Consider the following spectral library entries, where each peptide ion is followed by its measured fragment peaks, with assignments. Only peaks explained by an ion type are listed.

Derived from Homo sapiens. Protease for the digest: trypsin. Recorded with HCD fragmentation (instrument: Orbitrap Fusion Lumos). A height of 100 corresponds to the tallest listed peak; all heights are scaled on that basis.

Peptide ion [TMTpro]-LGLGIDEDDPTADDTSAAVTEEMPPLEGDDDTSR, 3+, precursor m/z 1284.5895
360.1392[6] TEE internal;
363.1978[15] y3;
385.1710[8] DPTA internal;
418.2980[14] b1;
437.2385[5] PPLE internal;
475.3195[5] b2;
478.2247[11] y4;
500.1977[8] PTADD internal;
552.7428[6] y10++;
588.4034[12] b3;
593.2515[12] y5;
601.2692[34] y11++;
645.4251[7] b4;
758.5083[20] b5;
765.2994[22] y7;
873.5350[14] b6;
894.3412[12] y8;
1002.5779[9] b7;
1007.4254[7] y9;
1104.4778[18] y10;
1117.6040[18] b8;
1183.5199[9] y11-H2O;
1201.5302[100] y11;
1214.6211[4] b9-H2O;
1232.6311[62] b9;
1332.5709[13] y12;
1430.7308[8] b11;
1461.6134[8] y13;
1501.7684[8] b12;
1590.6545[4] y14;
1616.7941[6] b13;
1691.7032[11] y15;
1692.7064[14] y15 M+1
Posterior probability: 99%